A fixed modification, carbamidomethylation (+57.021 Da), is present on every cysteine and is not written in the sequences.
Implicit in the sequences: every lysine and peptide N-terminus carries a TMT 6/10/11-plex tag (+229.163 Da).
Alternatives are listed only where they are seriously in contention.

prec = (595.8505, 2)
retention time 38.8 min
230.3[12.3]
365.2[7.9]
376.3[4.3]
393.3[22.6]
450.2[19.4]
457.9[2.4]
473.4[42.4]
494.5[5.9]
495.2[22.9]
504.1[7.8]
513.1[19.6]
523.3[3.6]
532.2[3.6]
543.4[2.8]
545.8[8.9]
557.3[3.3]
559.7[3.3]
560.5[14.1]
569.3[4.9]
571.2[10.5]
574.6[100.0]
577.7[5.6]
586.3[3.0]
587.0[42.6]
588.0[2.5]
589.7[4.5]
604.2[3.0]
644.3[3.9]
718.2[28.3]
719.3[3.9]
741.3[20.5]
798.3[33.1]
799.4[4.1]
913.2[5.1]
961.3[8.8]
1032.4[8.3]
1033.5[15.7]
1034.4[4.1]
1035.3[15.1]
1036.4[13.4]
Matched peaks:
m/z 365.2: a(1)
m/z 376.3: y(1)
m/z 393.3: b(1)
m/z 450.2: b(2)
m/z 473.4: y(2)
m/z 569.3: y(3)-H2O
m/z 586.3: b(4)-H2O
m/z 587.0: p-H2O++
m/z 604.2: b(4)
m/z 644.3: y(4)
m/z 718.2: b(5)
m/z 719.3: b(5) M+1
m/z 741.3: y(5)
m/z 798.3: y(6)
m/z 799.4: y(6) M+1
First choice: YGPGNPK [99%]
Modified residues: only the fixed ones
Molecular formula: C49[13C]8H89N11[15N]2O14
Mass error: +0.3 ppm
Matched intensity: 45%
Backbone bonds with an ion: 6 of 6
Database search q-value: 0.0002
Neutral mass: 1189.686 Da
Order taken from the database: none

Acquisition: Derived from Mus musculus. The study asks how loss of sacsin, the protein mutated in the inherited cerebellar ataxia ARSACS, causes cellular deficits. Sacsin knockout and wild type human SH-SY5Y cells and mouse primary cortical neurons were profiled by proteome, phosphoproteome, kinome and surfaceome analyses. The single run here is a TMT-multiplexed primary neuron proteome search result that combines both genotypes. Proteins were proteolysed with trypsin. Fragment ions were generated by CID. Fragment tolerance: 0.5 m/z.